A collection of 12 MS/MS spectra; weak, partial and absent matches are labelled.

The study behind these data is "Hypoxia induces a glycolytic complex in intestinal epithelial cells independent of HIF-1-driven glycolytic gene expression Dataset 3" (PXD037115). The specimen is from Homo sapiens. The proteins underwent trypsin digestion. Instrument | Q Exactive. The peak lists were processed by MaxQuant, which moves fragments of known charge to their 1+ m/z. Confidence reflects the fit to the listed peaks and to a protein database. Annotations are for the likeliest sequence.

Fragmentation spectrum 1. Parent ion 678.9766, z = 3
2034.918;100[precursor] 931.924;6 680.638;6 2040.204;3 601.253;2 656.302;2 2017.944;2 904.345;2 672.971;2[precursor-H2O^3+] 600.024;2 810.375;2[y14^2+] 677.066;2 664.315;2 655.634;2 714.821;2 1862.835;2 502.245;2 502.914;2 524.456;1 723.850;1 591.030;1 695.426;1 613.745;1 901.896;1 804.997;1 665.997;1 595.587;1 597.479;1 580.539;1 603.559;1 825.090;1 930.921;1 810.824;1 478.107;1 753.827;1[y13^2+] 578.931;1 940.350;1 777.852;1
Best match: ETANLQERSISNDDGEEK
Estimated confidence: very weak
Close rivals: ATENDIYNFFSPLNPVR and a calcium ion in place of two protons (+37.947 Da), position not fixed by the fragments [very weak]
Measured neutral mass: 2033.908 Da

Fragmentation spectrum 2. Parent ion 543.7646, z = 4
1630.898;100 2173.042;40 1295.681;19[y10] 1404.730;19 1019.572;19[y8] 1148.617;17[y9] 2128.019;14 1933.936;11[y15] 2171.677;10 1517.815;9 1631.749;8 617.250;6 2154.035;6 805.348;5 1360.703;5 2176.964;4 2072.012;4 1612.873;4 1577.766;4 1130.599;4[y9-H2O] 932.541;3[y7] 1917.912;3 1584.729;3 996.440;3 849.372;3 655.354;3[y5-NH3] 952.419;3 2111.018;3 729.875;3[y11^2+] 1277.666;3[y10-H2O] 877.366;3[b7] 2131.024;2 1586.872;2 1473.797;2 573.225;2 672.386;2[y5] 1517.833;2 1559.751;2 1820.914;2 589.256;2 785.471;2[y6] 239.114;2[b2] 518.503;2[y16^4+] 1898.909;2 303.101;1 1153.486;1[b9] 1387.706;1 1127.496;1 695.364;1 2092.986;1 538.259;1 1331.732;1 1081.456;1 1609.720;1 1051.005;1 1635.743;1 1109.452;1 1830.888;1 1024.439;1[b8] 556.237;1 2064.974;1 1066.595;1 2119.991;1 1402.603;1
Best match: THNLEPYFESFINNLRR plus a sodium ion in place of a proton (+21.982 Da), site not determined
Estimated confidence: strong
Measured neutral mass: 2171.029 Da

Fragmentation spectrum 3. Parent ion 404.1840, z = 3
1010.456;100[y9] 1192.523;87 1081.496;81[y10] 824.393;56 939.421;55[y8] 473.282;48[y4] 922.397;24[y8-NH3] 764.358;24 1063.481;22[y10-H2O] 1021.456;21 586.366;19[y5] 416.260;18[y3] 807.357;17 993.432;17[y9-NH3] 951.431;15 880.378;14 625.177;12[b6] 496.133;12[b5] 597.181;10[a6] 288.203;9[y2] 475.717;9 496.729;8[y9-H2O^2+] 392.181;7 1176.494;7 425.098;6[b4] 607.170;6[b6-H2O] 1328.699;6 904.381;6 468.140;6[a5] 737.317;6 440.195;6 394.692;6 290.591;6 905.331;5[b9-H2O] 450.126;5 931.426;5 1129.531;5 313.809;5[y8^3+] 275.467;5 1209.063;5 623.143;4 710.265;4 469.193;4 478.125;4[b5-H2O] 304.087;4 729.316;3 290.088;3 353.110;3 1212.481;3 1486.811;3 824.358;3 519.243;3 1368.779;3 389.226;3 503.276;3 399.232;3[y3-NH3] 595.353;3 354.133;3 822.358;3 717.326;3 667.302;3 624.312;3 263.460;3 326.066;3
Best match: EAADAELGQLR with a calcium ion in place of two protons (+37.947 Da) (unlocalised)
Estimated confidence: strong
Measured neutral mass: 1209.530 Da

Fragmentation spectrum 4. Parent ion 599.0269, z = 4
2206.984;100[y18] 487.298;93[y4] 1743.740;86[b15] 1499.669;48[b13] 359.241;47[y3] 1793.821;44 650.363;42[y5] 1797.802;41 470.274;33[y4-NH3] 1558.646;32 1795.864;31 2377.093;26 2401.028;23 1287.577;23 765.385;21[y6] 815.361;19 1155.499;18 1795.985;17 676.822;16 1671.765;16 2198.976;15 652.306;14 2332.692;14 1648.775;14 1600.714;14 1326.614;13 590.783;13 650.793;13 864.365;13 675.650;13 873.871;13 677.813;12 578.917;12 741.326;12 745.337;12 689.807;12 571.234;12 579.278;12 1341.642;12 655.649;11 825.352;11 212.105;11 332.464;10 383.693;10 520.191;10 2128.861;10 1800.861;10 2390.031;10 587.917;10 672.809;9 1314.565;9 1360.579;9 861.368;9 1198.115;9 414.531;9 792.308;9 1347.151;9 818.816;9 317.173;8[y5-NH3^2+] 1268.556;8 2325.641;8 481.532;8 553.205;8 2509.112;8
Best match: SVNESLNNLFITEEDYQALR, carrying a calcium ion in place of two protons (+37.947 Da) at an undetermined site
Estimated confidence: weak
Measured neutral mass: 2392.078 Da

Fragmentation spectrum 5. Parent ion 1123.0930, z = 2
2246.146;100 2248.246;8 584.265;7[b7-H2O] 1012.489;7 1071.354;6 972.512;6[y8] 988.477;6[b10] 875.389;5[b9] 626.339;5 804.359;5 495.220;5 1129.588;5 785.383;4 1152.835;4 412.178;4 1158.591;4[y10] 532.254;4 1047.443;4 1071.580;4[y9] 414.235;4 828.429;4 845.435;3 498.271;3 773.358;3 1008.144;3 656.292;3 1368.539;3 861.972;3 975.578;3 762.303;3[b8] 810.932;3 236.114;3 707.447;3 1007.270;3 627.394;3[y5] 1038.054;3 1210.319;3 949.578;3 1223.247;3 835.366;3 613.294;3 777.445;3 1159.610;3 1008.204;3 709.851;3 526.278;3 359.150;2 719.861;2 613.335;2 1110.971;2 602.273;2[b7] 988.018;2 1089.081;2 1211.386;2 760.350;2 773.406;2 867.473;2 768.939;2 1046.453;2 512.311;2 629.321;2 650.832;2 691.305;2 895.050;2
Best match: TAASEAAC(+57.02)LIVSVDETIKNPR
Estimated confidence: strong
Modifications: carbamidomethylation on C8
Explained intensity: 13%
Measured neutral mass: 2244.171 Da
Residues whose order the peaks leave open: T1-A7, D14-T16, I17-R21

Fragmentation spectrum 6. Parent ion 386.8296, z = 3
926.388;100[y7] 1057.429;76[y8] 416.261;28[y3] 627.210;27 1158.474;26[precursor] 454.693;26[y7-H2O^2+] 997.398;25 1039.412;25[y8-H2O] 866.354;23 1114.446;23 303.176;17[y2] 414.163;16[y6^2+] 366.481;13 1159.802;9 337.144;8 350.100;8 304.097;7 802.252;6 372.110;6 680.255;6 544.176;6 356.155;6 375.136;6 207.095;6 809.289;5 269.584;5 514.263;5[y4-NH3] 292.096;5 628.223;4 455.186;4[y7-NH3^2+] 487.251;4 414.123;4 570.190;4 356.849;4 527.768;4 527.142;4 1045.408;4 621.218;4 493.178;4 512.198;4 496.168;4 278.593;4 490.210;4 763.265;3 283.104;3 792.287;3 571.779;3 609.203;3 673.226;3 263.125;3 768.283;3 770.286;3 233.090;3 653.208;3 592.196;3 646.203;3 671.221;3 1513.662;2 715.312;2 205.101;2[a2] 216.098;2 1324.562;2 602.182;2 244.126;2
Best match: TMVEEDLQR plus a calcium ion in place of two protons (+37.947 Da), site not determined
Estimated confidence: strong
Measured neutral mass: 1157.467 Da

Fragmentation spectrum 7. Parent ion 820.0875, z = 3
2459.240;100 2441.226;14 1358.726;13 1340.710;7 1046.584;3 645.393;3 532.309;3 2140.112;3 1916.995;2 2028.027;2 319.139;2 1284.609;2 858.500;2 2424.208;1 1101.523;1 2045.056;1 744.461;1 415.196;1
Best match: no reliable match
Measured neutral mass: 2457.241 Da

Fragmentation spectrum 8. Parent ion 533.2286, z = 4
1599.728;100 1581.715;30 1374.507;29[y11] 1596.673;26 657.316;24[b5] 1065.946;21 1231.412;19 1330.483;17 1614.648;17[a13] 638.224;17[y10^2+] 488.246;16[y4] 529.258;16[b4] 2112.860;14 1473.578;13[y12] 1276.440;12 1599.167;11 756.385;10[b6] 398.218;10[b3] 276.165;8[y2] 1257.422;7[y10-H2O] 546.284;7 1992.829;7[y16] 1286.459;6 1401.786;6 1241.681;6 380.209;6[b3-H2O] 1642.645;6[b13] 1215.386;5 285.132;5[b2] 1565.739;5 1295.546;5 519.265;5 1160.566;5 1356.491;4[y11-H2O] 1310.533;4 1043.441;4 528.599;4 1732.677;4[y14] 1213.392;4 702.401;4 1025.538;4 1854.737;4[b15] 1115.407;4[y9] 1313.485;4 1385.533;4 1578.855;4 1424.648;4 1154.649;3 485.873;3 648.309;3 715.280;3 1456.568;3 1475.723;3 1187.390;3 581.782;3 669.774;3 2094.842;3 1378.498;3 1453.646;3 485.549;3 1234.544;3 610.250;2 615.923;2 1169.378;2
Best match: HFIMQVVC(+57.02)EATQC(+57.02)PDTR, carrying a calcium ion in place of two protons (+37.947 Da) at an undetermined site
Estimated confidence: strong
Measured neutral mass: 2128.885 Da

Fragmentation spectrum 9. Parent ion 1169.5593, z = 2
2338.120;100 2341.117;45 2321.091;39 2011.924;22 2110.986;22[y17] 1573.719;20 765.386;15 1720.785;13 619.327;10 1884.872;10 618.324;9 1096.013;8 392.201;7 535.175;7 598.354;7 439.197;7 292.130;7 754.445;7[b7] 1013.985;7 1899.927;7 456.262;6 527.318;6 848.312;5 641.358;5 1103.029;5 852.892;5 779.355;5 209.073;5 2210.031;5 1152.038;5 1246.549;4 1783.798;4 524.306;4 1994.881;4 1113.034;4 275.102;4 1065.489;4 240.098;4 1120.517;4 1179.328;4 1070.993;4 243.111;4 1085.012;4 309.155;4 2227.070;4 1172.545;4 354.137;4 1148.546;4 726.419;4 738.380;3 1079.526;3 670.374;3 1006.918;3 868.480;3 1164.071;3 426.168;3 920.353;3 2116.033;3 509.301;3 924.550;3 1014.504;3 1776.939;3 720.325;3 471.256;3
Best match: VQGISRLEQLC(+57.02)EEFSEEER
Estimated confidence: very weak
Close rivals: RAFVSGFDGSAGTAIITEEHAAM [very weak]
Measured neutral mass: 2337.104 Da

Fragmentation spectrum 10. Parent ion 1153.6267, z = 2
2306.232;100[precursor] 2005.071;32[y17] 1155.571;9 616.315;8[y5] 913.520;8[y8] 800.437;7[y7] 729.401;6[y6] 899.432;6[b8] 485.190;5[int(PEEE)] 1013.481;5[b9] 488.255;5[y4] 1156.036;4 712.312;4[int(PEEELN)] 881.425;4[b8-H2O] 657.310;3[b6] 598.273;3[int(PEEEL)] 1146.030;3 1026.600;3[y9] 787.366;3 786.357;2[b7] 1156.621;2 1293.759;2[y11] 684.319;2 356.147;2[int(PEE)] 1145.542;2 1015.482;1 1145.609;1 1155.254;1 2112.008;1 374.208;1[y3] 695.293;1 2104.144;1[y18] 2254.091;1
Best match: TTVPEEELNPK(+42.01)ILALQNAQR
Estimated confidence: strong
Modifications: acetylation on K11
Explained intensity: 86%
Measured neutral mass: 2305.239 Da
Residues whose order the peaks leave open: P4-E6, P10-K11, A18-R20

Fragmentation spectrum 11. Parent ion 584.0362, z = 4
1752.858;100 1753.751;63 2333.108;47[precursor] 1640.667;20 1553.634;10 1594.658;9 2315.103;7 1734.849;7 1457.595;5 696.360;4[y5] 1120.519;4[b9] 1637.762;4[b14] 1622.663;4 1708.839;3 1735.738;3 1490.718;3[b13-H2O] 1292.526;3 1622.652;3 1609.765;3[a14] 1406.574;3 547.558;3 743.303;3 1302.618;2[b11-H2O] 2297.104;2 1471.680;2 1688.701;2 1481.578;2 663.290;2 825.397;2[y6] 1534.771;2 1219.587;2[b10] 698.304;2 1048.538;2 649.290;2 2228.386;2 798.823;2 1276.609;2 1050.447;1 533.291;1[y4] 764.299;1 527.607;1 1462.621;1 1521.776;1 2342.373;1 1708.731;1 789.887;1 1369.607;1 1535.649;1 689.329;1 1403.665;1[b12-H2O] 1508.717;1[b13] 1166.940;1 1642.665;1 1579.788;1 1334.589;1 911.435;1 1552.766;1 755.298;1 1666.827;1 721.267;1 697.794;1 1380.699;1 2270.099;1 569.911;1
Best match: IQEIIEQLDVTTSEYEKEK with a calcium ion in place of two protons (+37.947 Da) (unlocalised)
Estimated confidence: weak
Measured neutral mass: 2332.116 Da

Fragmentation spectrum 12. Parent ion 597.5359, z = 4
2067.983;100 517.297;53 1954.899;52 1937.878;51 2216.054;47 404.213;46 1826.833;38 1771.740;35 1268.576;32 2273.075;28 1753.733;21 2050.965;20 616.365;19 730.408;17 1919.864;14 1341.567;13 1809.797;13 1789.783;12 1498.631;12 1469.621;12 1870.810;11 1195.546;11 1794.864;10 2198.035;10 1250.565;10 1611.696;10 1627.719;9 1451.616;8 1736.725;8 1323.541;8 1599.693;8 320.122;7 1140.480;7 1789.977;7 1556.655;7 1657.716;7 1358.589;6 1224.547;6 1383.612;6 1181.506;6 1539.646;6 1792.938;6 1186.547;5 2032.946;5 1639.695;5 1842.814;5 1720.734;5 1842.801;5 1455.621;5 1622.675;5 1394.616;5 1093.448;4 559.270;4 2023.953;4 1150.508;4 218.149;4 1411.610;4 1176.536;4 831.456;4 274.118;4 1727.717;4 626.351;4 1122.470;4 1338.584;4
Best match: no confident match
Measured neutral mass: 2386.114 Da